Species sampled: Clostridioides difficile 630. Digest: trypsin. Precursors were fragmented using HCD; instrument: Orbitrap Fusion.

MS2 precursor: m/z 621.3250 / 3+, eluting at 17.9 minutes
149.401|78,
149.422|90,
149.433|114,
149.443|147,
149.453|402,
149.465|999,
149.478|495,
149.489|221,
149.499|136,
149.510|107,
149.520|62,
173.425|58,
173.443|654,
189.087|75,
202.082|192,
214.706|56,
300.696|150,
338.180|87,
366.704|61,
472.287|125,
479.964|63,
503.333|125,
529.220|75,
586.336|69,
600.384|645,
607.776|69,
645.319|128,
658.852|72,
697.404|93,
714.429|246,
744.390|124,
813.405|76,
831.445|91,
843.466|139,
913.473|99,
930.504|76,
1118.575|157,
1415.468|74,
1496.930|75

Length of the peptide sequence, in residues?
17 amino acid residues.

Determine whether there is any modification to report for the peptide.
No modifications to list.

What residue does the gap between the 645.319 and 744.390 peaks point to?
A gap of 99.071 fits valine (V), residue mass 99.068.

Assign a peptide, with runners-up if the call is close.
SNTDKVVSTSENPSIRK
ID confidence: 99%

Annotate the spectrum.
600.384 y5
714.429 y6
202.082 b2
1118.575 y10
300.696 y5(2+)
843.466 y7
645.319 b6
503.333 y4
744.390 b7
913.473 y8-17
697.404 y6-17
813.405 b8-18
930.504 y8
529.220 b5-17
658.852 y12(2+)

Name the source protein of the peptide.
DNA replication protein DnaD/DnaB (dnaD, Q181Q4), residues 118 to 134.